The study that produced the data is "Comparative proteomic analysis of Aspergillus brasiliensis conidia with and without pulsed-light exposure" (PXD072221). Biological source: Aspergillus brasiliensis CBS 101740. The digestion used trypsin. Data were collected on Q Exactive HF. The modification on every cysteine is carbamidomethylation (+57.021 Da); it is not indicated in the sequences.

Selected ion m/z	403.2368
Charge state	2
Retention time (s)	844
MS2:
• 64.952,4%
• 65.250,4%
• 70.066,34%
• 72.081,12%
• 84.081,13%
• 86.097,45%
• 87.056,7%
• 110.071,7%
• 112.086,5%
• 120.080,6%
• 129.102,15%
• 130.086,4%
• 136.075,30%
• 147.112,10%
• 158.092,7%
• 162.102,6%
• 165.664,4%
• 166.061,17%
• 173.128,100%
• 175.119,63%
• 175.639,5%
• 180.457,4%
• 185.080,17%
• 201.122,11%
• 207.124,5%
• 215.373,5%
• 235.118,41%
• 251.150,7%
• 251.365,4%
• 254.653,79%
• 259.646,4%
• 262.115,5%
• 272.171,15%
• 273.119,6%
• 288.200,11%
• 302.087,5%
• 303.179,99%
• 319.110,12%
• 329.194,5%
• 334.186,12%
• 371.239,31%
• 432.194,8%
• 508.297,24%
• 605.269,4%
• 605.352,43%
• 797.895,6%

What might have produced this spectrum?
1) SIPHVPR | 95%

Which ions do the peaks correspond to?
imm. P	70.066
imm. V	72.081
imm. L/I	86.097
imm. H	110.071
imm. R-NH3	112.086
y1-NH3	158.092
a2	173.128
y1	175.119
b2	201.122
int. PH-CO	207.124
int. PH	235.118
y4²⁺	254.653
y2	272.171
y5²⁺	303.179
int. PHV	334.186
y3	371.239
y4	508.297
y5	605.352

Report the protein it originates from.
Large ribosomal subunit protein uL23 N-terminal domain-containing protein (ASPBRDRAFT_199197, A0A1L9UAS4), residues 61 to 67.